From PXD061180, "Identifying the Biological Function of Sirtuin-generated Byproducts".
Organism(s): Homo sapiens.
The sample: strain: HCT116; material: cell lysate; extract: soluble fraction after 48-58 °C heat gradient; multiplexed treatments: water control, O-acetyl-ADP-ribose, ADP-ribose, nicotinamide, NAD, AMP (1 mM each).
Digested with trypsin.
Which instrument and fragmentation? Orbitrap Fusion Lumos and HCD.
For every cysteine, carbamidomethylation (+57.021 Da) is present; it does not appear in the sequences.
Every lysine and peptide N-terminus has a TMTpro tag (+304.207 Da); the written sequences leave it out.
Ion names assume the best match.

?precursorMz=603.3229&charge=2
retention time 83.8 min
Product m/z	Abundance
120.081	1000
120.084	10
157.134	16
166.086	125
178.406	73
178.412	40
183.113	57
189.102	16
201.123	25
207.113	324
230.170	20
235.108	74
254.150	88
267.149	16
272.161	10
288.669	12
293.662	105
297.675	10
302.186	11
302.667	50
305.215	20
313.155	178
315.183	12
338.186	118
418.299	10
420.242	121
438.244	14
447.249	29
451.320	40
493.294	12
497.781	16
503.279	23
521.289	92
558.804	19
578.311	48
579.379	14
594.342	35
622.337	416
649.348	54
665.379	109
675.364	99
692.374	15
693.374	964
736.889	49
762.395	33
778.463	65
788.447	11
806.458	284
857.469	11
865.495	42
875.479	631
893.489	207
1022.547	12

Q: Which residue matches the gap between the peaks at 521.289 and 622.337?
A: Delta = 101.048; match: threonine (T) (residue mass 101.048).

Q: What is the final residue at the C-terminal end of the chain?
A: Phenylalanine, F.

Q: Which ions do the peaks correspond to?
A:
120.08,F immonium
166.09,y(1)
183.11,internal LS-18
201.12,internal LS
207.11,internal SF-28
235.11,internal SF
254.15,internal ALS-18
272.16,internal ALS
305.22,tag ion
313.16,y(2)
420.24,b(1)
493.29,a(2)
503.28,b(2)-18
521.29,b(2)
594.34,a(3)
622.34,b(3)
665.38,a(4)
675.36,b(4)-18
693.37,b(4)
778.46,a(5)
788.45,b(5)-18
806.46,b(5)
865.50,a(6)
875.48,b(6)-18
893.49,b(6)
1022.55,b(7)-18

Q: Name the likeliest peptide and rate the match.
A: DTTALSFF (high)

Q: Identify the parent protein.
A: Leucine-rich PPR motif-containing protein, mitochondrial (LRPPRC, P42704), residues 783 to 790.

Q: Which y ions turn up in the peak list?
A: y1 and y2.

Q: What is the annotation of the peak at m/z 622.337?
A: The peak at m/z 622.337 comes from b(3), that is, the first 3 residues (DTT), charge 1+.